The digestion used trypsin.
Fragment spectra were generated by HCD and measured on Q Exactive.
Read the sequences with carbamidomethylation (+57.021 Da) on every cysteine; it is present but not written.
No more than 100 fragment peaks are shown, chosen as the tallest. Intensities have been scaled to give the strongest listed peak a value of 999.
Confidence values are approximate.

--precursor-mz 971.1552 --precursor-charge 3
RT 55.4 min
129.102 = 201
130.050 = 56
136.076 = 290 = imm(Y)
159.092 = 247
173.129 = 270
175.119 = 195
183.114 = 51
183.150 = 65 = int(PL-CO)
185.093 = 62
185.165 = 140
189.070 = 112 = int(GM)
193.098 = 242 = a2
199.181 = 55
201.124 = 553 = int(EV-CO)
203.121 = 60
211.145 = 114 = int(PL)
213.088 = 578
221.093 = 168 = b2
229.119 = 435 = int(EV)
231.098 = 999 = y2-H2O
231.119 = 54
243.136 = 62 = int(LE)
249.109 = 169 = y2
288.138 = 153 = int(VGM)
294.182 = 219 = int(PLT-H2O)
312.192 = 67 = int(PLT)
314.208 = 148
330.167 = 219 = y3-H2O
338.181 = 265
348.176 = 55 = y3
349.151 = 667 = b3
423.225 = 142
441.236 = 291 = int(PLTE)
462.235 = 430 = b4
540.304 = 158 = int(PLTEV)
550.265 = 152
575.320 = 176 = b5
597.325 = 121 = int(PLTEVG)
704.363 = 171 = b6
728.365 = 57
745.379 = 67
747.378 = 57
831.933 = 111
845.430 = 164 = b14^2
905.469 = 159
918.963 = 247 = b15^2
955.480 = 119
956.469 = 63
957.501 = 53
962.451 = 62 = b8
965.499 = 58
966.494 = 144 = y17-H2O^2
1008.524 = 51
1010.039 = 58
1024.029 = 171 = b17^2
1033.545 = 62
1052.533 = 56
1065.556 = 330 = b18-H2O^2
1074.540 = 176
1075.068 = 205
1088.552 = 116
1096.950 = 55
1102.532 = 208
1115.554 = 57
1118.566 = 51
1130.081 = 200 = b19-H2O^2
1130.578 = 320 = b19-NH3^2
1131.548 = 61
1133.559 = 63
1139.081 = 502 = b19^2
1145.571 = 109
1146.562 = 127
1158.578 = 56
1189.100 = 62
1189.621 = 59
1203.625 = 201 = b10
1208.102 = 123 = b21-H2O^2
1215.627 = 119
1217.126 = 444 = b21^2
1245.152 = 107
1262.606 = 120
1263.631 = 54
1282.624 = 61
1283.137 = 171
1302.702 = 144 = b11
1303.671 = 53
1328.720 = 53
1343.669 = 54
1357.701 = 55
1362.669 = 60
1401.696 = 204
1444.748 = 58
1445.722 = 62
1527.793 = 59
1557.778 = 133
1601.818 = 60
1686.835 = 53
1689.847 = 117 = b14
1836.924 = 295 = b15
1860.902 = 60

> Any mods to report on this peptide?
No, nothing to report.

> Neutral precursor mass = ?
2910.444 Da, where the mass equals 3 times (m/z − 1.00728).

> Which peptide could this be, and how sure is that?
GYQLLEEEKIVSHYFPLTEVGMVET (confidence 99%)

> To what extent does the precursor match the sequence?
The calculated m/z equals 971.1526; accordingly, the error equals +2.6 ppm.

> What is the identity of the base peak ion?
Peak m/z 231.098 -> y2-H2O: the last 2 residues (ET), charge 1+ after loss of water.

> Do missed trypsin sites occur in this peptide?
Yes, 1; the enzyme did not cut after K9.

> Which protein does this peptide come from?
Gap junction alpha-8 protein (GJA8, P48165), residues 265 to 289.